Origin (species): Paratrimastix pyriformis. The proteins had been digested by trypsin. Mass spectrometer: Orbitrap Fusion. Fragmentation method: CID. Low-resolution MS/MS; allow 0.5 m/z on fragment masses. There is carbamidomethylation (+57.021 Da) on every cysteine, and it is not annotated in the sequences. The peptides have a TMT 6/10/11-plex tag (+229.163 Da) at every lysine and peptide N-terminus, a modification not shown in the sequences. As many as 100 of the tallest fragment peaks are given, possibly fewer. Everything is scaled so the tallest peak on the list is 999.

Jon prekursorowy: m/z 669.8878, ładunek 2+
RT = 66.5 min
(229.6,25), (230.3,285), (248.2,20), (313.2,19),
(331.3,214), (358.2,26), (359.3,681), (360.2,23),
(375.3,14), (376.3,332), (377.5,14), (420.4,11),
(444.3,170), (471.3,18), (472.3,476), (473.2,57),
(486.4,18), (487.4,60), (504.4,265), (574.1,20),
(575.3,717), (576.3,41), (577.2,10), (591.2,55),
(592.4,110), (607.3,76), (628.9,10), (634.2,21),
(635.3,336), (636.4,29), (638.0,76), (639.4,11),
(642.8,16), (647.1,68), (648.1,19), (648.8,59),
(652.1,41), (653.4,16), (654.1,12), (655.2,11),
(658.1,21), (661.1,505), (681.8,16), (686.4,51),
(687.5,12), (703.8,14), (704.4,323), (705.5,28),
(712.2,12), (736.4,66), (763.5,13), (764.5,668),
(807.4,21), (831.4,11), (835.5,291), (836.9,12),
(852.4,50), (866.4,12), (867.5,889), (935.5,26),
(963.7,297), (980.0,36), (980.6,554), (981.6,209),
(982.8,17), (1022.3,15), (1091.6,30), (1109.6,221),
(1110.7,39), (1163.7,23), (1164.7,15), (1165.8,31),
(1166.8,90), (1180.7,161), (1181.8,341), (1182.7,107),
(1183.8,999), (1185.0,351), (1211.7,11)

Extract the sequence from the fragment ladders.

In neutral form, the 2+ precursor at m/z 669.8878 has a mass of 1337.761 Da.

y series (read from the C-terminus; start 19.018, water plus a proton):
y1 376.3: +357.3 = K(+229.16)
y2 504.4: +128.1 = Q
y3 575.3: +70.9 = A
y4 704.4: +129.1 = E
y5 867.5: +163.1 = Y
y6 980.6: +113.1 = L/I
Beyond the last y ion, up to the whole peptide (MH+): 358.2 = E with the terminal +229.16

Starting from a proton (1.007), the b series reads from the N-terminus:
b1 359.3: +358.3 = E with the terminal +229.16
b2 472.3: +113.0 = L/I
b3 635.3: +163.0 = Y
b4 764.5: +129.2 = E
b5 835.5: +71.0 = A
Spacing between the final b ion and MH+ minus water: 485.3 = a gap consistent with K(+229.16) + Q

The peptide assignment is EIYEAQK, for which the calculated mass is 1337.760 Da. The ladders do not distinguish L from I.

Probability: 99%
Labelled peaks: y5 at 867.5 | y3 at 575.3 | b1 at 359.3 | b4 at 764.5 | y6 at 980.6 | precursor-H2O²⁺ at 661.1 | b2 at 472.3 | b3 at 635.3 | y1 at 376.3 | y4 at 704.4 | b6 or y6-NH3 at 963.7 | b5 at 835.5 | y2 at 504.4 | a1 at 331.3 | y6+i at 981.6 | a2 at 444.3 | a3 at 607.3 | a4 at 736.4 | y2-NH3 at 487.4 | b2+i at 473.2 | y4-H2O at 686.4 | y3+i at 576.3 | b3+i at 636.4 | y4+i at 705.5 | a6 at 935.5 | b1+i at 360.2 | a5 at 807.4 | y1+i at 377.5